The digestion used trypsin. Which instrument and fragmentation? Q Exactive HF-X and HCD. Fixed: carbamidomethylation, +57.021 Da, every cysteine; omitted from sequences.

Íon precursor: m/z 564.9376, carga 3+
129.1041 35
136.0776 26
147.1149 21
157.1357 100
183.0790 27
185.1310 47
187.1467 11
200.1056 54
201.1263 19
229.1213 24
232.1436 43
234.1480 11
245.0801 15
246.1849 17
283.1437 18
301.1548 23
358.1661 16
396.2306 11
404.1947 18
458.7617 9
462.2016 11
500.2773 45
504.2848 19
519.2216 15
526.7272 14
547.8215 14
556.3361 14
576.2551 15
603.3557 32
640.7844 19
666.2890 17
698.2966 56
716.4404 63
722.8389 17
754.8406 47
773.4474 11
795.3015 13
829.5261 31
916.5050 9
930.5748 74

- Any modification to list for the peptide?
  Yes. On the peptide: oxidation on M10 and deamidation on N11.

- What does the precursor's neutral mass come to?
  Result 1691.791 Da; calc: (m/z − 1.00728) × 3.

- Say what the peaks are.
  232.1436	y2
404.1947	y4
519.2216	y5
795.3015	y7
462.2016	y8²⁺
526.7272	y9²⁺
640.7844	y11²⁺
698.2966	y12²⁺
754.8406	y13²⁺
185.1310	b2
722.8389	y13-CH4SO²⁺
157.1357	a2
358.1661	int(IDE)

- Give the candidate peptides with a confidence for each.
  AIIDEVEKEM[Oxidation]N[Deamidated]GDGR - 99%

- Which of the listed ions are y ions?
  y2, y4, y5, y7, y8, y9, y11, y12 and y13.

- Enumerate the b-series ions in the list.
  b2.

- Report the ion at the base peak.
  The ion a2 gives the peak at m/z 157.1357; it corresponds to the first 2 residues (AI), charge 1+, minus CO.

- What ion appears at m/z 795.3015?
  It is y7 at m/z 795.3015: the last 7 residues (EMNGDGR), charge 1+.